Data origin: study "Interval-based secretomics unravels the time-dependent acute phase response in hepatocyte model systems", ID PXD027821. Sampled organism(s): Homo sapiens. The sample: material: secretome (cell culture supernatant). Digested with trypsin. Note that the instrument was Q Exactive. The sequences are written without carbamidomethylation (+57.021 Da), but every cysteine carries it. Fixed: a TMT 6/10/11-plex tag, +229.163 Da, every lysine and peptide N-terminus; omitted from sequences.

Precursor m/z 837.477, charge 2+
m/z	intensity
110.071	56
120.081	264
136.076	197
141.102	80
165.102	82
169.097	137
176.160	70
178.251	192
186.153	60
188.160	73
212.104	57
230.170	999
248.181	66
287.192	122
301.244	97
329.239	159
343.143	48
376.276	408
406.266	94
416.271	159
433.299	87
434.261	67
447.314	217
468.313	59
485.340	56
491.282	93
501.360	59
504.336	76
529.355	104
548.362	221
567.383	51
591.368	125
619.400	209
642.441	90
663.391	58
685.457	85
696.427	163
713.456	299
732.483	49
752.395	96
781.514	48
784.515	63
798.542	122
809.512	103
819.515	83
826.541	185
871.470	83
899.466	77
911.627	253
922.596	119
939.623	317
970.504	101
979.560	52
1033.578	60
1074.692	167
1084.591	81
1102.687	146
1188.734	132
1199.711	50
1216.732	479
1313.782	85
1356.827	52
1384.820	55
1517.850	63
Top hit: GFGFGGFAISAGK
Probability: 99%
Modified residues: only the fixed ones
Theoretical neutral mass: 1672.9343 Da
Intensity explained: 33%
Backbone bonds with an ion: 10 of 12
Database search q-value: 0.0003
Source protein: ATP-dependent RNA helicase DDX42 (DDX42, Q86XP3)
Interpreted peaks:
120.081  Imm-F
230.170  cleaved tag
287.192  b1
376.276  y1
406.266  a2
416.271  y2-17
433.299  y2
434.261  b2
491.282  b3
504.336  y3
591.368  y4
752.395  b6
871.470  a7
899.466  b7
970.504  b8